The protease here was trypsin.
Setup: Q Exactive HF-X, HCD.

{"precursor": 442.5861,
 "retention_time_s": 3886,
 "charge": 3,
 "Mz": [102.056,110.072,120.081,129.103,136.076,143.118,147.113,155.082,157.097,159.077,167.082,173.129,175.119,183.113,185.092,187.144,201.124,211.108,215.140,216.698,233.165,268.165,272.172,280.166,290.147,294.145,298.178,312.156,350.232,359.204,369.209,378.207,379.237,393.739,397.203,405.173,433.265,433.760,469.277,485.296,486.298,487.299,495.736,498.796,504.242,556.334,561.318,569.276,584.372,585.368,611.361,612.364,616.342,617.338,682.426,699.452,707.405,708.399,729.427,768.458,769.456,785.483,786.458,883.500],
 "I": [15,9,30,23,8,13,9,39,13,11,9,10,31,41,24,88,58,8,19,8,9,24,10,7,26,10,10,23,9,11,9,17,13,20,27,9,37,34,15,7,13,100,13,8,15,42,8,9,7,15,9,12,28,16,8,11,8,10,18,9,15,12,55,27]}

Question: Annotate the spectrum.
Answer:
| m/z | ion |
|---|---|
| 102.056 | a1 |
| 129.103 | y1-H2O |
| 147.113 | y1 |
| 201.124 | a2 |
| 211.108 | b2-H2O |
| 268.165 | IPG internal |
| 312.156 | b3-H2O |
| 487.299 | y4 |
| 498.796 | y9 2+ |
| 616.342 | y5 |
| 729.427 | y6 |
| 883.500 | y8 |

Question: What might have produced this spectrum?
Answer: EVTIPGLEPSRK, probability 99%

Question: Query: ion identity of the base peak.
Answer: mz=487.299; ion=y4; description=the last 4 residues (PSRK), charge 1+

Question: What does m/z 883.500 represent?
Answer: The peak at m/z 883.500 belongs to y8, i.e. the last 8 residues (PGLEPSRK), charge 1+.